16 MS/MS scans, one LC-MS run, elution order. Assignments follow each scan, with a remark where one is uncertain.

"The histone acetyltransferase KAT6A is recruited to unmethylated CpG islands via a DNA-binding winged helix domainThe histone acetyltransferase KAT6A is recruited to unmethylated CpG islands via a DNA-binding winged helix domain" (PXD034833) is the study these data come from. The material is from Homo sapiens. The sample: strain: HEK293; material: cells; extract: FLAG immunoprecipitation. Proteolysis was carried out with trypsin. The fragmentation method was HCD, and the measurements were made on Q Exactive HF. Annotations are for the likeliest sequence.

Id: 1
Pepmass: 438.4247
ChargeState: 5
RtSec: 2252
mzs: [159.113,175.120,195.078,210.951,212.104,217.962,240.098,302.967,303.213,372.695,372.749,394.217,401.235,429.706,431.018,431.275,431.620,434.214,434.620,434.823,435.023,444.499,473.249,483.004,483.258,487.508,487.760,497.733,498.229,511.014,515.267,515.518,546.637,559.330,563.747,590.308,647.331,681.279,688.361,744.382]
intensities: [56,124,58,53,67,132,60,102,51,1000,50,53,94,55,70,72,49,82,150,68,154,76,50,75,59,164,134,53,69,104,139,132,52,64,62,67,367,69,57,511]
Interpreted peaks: -
Match: unassigned

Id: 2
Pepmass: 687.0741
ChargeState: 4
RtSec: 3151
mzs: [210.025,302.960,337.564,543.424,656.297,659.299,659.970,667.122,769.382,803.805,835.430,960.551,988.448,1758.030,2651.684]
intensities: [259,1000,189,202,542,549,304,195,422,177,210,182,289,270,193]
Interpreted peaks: [(835.430, "y7"), (988.448, "y20(2+)"), (659.299, "y20(3+)"), (656.297, "b6"), (769.382, "b7")]
Match: RSPDEALPGGLSGC[Carbamidomethyl]SSGSGHSPYALER via the M+1 peak [low, 60%]

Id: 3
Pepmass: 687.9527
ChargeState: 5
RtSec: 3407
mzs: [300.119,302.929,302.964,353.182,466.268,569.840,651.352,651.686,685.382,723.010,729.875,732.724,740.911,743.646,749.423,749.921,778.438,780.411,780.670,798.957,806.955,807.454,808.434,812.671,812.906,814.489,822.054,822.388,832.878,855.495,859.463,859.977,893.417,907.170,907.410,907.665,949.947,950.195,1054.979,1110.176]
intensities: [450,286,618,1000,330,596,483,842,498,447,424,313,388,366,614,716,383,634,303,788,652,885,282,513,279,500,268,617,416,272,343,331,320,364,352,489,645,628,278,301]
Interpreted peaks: [(814.489, "y7"), (569.840, "y10(2+)"), (859.463, "y15(2+)"), (651.352, "y17(3+)"), (808.434, "y22(3+)"), (300.119, "b3-H2O"), (907.410, "b9-H2O"), (651.686, "y17(3+) isotope")]
Match: STEFSGSKTSLDSGVPHYSVTEPQVAVNKINR via the M+1 peak [low, 60%]

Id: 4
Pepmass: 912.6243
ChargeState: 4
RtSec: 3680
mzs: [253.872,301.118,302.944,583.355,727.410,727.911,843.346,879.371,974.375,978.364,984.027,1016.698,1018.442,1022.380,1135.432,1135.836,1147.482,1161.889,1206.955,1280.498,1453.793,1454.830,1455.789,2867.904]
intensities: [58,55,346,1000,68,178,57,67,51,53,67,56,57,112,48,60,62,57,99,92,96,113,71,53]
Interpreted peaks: [(583.355, "y5"), (1018.442, "y8"), (1147.482, "y9"), (1206.955, "y19(2+)"), (1280.498, "y20(2+)"), (301.118, "b3")]
Match: DQGKNADNMLFC[Carbamidomethyl]DSC[Carbamidomethyl]DRGFHMEC[Carbamidomethyl]C[Carbamidomethyl]DPPLTR via the M+1 peak [low, 60%]

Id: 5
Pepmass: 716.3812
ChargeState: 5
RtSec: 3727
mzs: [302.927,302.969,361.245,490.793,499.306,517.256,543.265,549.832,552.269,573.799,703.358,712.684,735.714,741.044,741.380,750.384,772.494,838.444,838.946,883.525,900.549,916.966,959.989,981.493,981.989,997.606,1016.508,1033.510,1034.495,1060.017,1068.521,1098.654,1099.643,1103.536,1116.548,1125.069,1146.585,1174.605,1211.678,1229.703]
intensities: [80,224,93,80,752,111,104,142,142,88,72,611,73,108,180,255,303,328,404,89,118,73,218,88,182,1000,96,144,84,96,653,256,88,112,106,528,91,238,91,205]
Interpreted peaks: [(361.245, "y3"), (772.494, "y7"), (900.549, "y8"), (997.606, "y9"), (499.306, "y9(2+)"), (1098.654, "y10"), (549.832, "y10(2+)"), (1229.703, "y11"), (1016.508, "b9"), (1103.536, "b10"), (552.269, "b10(2+)"), (1068.521, "b20(2+)"), (712.684, "b20(3+)"), (1125.069, "b21(2+)"), (750.384, "b21(3+)"), (1174.605, "b22(2+)"), (883.525, "y8-NH3"), (490.793, "y9-NH3(2+)"), (1211.678, "y11-H2O"), (543.265, "b10-H2O(2+)"), (1060.017, "b20-NH3(2+)"), (1116.548, "b21-NH3(2+)")]
Match: KKDQATENTSPLNTPHTSANLVMTPQGQLLTLK via the M+1 peak [high, 90%]
Bonds covered: 10 of 32

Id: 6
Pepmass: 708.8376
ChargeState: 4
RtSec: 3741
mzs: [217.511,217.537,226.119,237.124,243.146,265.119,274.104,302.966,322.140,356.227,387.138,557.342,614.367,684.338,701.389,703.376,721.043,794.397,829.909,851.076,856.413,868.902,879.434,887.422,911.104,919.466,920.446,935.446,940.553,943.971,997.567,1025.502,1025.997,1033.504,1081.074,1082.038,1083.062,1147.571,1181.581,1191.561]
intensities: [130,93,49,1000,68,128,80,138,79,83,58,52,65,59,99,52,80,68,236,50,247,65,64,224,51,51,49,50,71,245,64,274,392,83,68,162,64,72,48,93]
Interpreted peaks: [(557.342, "y5"), (614.367, "y6"), (701.389, "y7"), (919.466, "y9"), (1033.504, "y10"), (829.909, "y15(2+)"), (887.422, "y16(2+)"), (943.971, "y17(2+)"), (1025.502, "y18(2+)"), (1082.038, "y19(2+)"), (1147.571, "y20(2+)"), (794.397, "y21(3+)"), (856.413, "y23(3+)"), (265.119, "b2"), (322.140, "b3"), (935.446, "y17-NH3(2+)"), (237.124, "a2"), (226.119, "internal GPA"), (274.104, "internal GES"), (1025.997, "y18(2+) isotope")]
Match: TYGESMLYLDGQRHFNSMSGPATLR via the M+1 peak [very high, 99%]
Bonds covered: 14 of 24

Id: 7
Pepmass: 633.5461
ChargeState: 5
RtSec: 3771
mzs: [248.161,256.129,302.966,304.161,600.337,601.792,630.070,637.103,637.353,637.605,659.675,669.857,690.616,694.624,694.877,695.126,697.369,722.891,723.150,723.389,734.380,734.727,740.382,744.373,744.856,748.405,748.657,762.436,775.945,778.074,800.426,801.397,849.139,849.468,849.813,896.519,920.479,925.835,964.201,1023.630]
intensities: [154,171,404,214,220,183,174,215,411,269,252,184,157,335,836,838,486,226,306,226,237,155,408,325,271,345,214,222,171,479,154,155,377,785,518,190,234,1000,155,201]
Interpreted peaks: [(762.436, "y7"), (775.945, "y13(2+)"), (896.519, "y15(2+)"), (849.139, "y22(3+)"), (925.835, "y24(3+)"), (256.129, "b3-H2O"), (849.468, "y22(3+) isotope")]
Match: TATITEPRGNEEAQIFRPLKFNTTSVIK via the M+2 peak [low, 55%]

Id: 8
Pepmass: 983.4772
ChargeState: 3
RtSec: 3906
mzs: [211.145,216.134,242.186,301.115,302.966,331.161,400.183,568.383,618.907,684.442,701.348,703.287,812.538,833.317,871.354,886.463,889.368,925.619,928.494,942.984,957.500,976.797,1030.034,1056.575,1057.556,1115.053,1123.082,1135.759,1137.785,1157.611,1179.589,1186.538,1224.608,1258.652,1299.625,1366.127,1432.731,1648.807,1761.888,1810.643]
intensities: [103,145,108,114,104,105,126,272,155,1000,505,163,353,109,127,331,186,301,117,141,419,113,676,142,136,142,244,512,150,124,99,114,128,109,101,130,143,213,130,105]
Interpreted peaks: [(684.442, "y6"), (812.538, "y7"), (925.619, "y8"), (1135.759, "y10"), (568.383, "y10(2+)"), (618.907, "y11(2+)"), (216.134, "b2"), (331.161, "b3"), (833.317, "b7"), (1810.643, "b16"), (976.797, "prec-NH3(3+)")]
Match: SKDEEEDEESDDADDTPILKPVSLLR via the M+3 peak [high, 90%]
Bonds covered: 8 of 25

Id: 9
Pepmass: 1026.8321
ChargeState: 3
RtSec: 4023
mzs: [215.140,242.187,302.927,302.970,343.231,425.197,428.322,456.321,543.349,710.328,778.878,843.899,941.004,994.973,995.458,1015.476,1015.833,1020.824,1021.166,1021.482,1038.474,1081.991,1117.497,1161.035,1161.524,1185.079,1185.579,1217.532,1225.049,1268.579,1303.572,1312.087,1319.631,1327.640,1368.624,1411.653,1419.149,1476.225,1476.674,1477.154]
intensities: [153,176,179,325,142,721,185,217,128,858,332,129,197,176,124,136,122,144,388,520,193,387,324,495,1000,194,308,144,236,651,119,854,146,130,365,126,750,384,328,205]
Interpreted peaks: [(425.197, "y3"), (710.328, "y6"), (778.878, "y13(2+)"), (994.973, "y17(2+)"), (1038.474, "y18(2+)"), (1081.991, "y19(2+)"), (1117.497, "y20(2+)"), (1161.035, "y21(2+)"), (1225.049, "y22(2+)"), (1268.579, "y23(2+)"), (1312.087, "y24(2+)"), (1368.624, "y25(2+)"), (1419.149, "y26(2+)"), (242.187, "b2"), (343.231, "b3"), (456.321, "b4"), (543.349, "b5"), (1185.079, "b22(2+)"), (1327.640, "b25(2+)"), (1319.631, "y11-NH3"), (1303.572, "y24-NH3(2+)"), (428.322, "a4"), (1020.824, "prec-H2O(3+)"), (1021.166, "prec-NH3(3+)"), (215.140, "internal IT"), (1185.579, "b22(2+) isotope")]
Match: KITLSSQSASSSSEEGYLERIDGLDFCR [high, 90%]
Mass error: +4.3 ppm
Bonds covered: 13 of 27

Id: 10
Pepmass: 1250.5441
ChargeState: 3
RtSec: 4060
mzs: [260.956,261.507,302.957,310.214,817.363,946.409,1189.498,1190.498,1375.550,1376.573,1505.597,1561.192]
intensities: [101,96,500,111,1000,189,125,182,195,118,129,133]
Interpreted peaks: [(817.363, "y6"), (946.409, "y7"), (1189.498, "y9"), (1375.550, "y11"), (310.214, "internal PVI"), (1190.498, "y9 isotope")]
Match: WTPVIVSNSVVSEEEEEEAEEGENEEPQC[Carbamidomethyl]QER via the M+2 peak [low, 60%]

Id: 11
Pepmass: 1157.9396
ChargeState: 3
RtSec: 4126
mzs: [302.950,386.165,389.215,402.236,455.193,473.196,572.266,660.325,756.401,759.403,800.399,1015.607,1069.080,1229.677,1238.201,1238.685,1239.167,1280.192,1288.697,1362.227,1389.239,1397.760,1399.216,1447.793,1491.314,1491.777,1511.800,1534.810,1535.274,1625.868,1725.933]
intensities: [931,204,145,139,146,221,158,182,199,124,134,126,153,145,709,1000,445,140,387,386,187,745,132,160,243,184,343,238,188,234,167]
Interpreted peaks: [(389.215, "y3"), (660.325, "y6"), (759.403, "y7"), (1015.607, "y9"), (1511.800, "y14"), (756.401, "y14(2+)"), (1625.868, "y15"), (1069.080, "y20(2+)"), (1238.201, "y23(2+)"), (1288.697, "y24(2+)"), (1362.227, "y25(2+)"), (1397.760, "y26(2+)"), (572.266, "y5-NH3"), (1229.677, "y23-NH3(2+)"), (1280.192, "y24-NH3(2+)"), (1389.239, "y26-NH3(2+)"), (386.165, "b5-H2O"), (473.196, "b6-H2O")]
Match: SSGTASSVAFTPLQGLEIVNPQAAEKKVAEANQK via the M+1 peak [low, 60%]

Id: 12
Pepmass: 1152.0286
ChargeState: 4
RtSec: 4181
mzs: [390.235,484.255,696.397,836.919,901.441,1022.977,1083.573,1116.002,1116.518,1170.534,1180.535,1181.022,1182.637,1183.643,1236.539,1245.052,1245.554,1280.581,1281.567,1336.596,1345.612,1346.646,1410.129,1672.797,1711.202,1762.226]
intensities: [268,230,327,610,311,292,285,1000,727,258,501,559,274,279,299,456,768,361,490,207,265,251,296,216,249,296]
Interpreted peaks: [(390.235, "y4"), (1672.797, "y14"), (836.919, "y14(2+)"), (901.441, "y15(2+)"), (1022.977, "y17(2+)"), (1116.002, "y19(2+)"), (1180.535, "y20(2+)"), (1245.052, "y21(2+)"), (1280.581, "y22(2+)"), (1711.202, "y29(2+)"), (484.255, "b4"), (696.397, "b6"), (1083.573, "b10"), (1182.637, "b11"), (1236.539, "y21-NH3(2+)"), (1336.596, "y23-NH3(2+)"), (1183.643, "b11 isotope"), (1245.554, "y21(2+) isotope")]
Match: WTPVIVSNSVVSEEEEEEAEEGENEEPQC[Carbamidomethyl]QERELEISVGK via the M+2 peak [high, 90%]
Bonds covered: 12 of 39

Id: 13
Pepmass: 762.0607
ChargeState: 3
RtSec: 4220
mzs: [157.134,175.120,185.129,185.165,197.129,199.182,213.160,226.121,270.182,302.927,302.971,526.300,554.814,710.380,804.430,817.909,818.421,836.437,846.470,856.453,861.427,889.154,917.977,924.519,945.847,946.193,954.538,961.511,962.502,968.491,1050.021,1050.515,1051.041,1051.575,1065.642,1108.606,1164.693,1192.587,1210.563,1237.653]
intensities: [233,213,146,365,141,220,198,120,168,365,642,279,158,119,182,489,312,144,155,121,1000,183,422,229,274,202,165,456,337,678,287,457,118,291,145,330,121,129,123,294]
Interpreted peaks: [(175.120, "y1"), (817.909, "y15(2+)"), (861.427, "y16(2+)"), (917.977, "y17(2+)"), (968.491, "y18(2+)"), (1050.021, "y19(2+)"), (185.129, "b2"), (157.134, "a2"), (1050.515, "y19(2+) isotope")]
Match: ALYTLSGETEELSRLAGYGPR via the M+1 peak [high, 90%]
Bonds covered: 6 of 20

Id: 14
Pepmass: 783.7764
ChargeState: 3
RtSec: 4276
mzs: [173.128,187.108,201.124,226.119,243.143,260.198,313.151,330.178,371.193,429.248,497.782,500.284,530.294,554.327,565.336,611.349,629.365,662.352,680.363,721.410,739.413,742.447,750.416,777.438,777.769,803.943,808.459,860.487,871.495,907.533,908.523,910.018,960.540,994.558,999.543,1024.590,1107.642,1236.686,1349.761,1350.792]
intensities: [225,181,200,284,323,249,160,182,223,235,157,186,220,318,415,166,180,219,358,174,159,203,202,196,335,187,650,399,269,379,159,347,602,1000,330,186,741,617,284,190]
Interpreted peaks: -
Match: none found

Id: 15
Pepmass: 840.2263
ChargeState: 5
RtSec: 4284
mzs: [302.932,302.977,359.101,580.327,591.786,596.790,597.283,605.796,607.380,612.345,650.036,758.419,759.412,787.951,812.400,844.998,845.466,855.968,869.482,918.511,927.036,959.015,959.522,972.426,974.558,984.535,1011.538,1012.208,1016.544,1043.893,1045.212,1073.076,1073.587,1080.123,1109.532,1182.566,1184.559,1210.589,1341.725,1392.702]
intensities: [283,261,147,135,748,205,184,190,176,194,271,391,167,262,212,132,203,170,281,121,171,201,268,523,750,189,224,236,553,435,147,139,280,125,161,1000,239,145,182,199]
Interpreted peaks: [(812.400, "y7"), (972.426, "y8"), (1182.566, "y10"), (591.786, "y10(2+)"), (1392.702, "y12"), (1011.538, "y27(3+)"), (1043.893, "y28(3+)"), (359.101, "b3-H2O"), (607.380, "internal PPVSLL")]
Match: ESC[Carbamidomethyl]ESLSC[Carbamidomethyl]LPPVSLLPHEKDKPVAEPIPIC[Carbamidomethyl]SFC[Carbamidomethyl]LGTK via the M+2 peak [low, 60%]

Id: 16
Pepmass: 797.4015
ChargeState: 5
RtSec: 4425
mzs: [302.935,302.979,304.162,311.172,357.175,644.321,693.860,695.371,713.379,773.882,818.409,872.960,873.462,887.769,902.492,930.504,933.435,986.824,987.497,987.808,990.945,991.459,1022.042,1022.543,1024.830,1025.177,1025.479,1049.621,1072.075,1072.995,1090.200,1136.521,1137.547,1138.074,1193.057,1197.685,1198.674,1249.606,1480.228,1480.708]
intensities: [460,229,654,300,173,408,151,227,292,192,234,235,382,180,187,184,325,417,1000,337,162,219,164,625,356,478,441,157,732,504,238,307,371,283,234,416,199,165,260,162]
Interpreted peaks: [(304.162, "y2"), (644.321, "y10(2+)"), (693.860, "y11(2+)"), (773.882, "y12(2+)"), (933.435, "y15(2+)"), (990.945, "y16(2+)"), (1136.521, "y18(2+)"), (1193.057, "y19(2+)"), (1249.606, "y20(2+)"), (887.769, "y21(3+)"), (986.824, "y24(3+)"), (1025.177, "y25(3+)"), (713.379, "b7"), (695.371, "b7-H2O"), (357.175, "internal LDQ")]
Match: GTVLDQVPVN[Deamidated]PSLYLIKYDGFDC[Carbamidomethyl]VYGLELHRDER via the M+1 peak [low, 60%]; alternatively GTVLDQVPVNPSLYLIKYDGFDC[Carbamidomethyl]VYGLELHRDER via the M+2 peak [very low, 30%]
The 1 Da shift has two readings: isotope or deamidation.